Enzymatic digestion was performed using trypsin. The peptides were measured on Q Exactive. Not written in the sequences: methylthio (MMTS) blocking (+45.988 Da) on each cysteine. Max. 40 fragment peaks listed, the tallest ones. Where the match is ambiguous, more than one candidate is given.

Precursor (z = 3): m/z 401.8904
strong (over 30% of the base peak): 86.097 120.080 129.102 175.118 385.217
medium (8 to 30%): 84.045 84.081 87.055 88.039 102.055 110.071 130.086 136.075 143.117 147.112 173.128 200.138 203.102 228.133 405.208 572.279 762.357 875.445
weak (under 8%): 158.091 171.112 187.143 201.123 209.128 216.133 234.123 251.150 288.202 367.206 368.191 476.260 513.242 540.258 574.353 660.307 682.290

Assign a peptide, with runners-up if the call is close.
1) ISKLDELTER | 0.99

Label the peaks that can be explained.
84.045: immonium E-18
84.081: immonium K-17
86.097: immonium L/I
88.039: immonium D
102.055: immonium E
158.091: y1-17
173.128: a2
175.118: y1
201.123: b2
405.208: y3
762.357: y6
875.445: y7

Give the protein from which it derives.
Uncharacterized protein YGR111W (YGR111W, P53265), residues 193 to 202.

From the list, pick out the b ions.
b2.

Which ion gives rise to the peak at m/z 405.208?
At m/z 405.208: y3, corresponding to the last 3 residues (TER), charge 1+.

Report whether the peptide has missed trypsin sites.
The missed-cleavage count is 1, with no cut after K3.